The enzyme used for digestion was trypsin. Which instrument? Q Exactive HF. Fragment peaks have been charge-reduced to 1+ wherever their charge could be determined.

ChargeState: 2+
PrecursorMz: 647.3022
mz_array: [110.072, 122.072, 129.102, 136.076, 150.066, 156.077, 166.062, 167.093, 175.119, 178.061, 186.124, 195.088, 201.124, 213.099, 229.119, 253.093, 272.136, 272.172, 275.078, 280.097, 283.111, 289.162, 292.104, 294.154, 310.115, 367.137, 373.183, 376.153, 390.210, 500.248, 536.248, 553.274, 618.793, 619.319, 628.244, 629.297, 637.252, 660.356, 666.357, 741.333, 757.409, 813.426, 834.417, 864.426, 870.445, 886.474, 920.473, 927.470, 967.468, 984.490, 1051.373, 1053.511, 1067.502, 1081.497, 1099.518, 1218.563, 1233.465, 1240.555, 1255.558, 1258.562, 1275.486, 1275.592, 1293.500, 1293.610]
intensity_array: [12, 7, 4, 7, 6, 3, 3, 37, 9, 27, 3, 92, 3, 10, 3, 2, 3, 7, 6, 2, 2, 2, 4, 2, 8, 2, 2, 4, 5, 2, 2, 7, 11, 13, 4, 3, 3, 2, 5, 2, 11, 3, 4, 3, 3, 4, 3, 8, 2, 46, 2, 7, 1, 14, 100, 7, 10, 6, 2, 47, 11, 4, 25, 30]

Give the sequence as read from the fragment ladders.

Converting the precursor at m/z 647.3022 (2+) to neutral mass gives 1292.590 Da.

y series, reading in from the C-terminus, initial value water plus a proton (19.018):
y1 175.119: +156.101 = R
y2 289.162: +114.043 = N
y3 390.210: +101.048 = T
y4 553.274: +163.064 = Y
y5 666.357: +113.083 = L/I
y6 813.426: +147.069 = F
y7 870.445: +57.019 = G
y8 927.470: +57.025 = G
y9 984.490: +57.020 = G
y10 1099.518: +115.028 = perhaps D
Subtract the last y ion from the whole peptide (MH+): 194.08 = maybe G + H; order not shown

From the N-terminus, the b series, with one proton (1.007) as its origin:
b2 195.088: +194.081 = maybe G + H; order not shown
b3 310.115: +115.027 = perhaps D
b4 367.137: +57.022 = G
b 628.244: +261.107 = maybe F + N; order not shown
b 741.333: +113.089 = L/I

Together the steps give {194.081}{115.027}GGGFLYTNR, with each open stretch written as its mass. L = Leu or Ile.

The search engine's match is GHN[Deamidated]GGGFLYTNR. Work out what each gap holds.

194.081: GH, 194.080 by calculation
115.027: N[Deamidated], 115.027 by calculation
Whole peptide: calculated 1292.590 Da, measured 1292.590.

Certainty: very high
Assignments: 175.119 [y(1)], 289.162 [y(2)], 390.210 [y(3)], 553.274 [y(4)], 666.357 [y(5)], 813.426 [y(6)], 870.445 [y(7)], 927.470 [y(8)], 984.490 [y(9)], 1099.518 [y(10)], 618.793 [y(11)++], 195.088 [b(2)], 310.115 [b(3)], 367.137 [b(4)], 628.244 [b(7)], 741.333 [b(8)], 272.136 [y(2)-NH3], 373.183 [y(3)-NH3], 536.248 [y(4)-NH3], 967.468 [y(9)-NH3], 1218.563 [y(11)-H2O], 292.104 [b(3)-H2O], 167.093 [a(2)], 253.093 [int HN[Deamidated]], 110.072 [immonium H], 136.076 [immonium Y]